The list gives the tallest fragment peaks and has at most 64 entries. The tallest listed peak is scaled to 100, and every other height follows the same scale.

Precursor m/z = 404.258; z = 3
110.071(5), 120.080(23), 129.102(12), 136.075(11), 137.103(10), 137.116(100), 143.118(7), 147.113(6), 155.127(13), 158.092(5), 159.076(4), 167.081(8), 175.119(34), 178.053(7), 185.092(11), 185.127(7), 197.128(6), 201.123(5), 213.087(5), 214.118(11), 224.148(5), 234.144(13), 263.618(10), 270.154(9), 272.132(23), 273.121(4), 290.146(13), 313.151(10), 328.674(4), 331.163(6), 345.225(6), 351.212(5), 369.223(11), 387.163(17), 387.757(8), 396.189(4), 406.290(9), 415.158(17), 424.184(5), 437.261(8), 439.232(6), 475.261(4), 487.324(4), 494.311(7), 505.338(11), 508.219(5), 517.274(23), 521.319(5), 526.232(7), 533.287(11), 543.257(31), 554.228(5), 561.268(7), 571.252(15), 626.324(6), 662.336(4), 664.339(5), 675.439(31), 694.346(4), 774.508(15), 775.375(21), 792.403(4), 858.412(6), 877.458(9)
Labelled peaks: 137.116 y(1)-H2O, 675.439 y(6), 774.508 y(7), 155.127 y(1), 369.223 y(3), 270.154 y(2), 387.757 y(7)^2, 437.261 b(5), 494.311 y(10)^2, 224.148 b(2), 351.212 y(3)-H2O, 487.324 y(4)-H2O
Hits:
1) SK(+8)GGVVGIK(+8)VDK(+8), firm
PTMs: a heavy SILAC label on K2, a heavy SILAC label on K9 and a heavy SILAC label on K12 | Elemental formula: C34[13C]18H95N9[15N]6O16 | Share of listed intensity explained: 30% | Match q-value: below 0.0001 | Organism: Homo sapiens | Measured neutral mass: 1209.752 Da | Order not fixed by the main ion series: S1-K2, G3-V5, G7-K9

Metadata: The sample was prepared from Homo sapiens. SILAC (13C6-Arg, D4-Lys); APEX-G3BP1 or empty-vector APEX biotin-tyramide/H2O2 proximity labelling; streptavidin bead pull-down; light and heavy pull-downs mixed; Orbitrap Fusion Lumos LC-MS/MS. Sample details: strain: PC-3; material: cells; extract: streptavidin pull-down of APEX-biotinylated proteins; silac mix: light empty-vector APEX control and heavy APEX-G3BP1. The proteins underwent trypsin digestion. Precursors were fragmented using HCD; instrument: Orbitrap Fusion Lumos.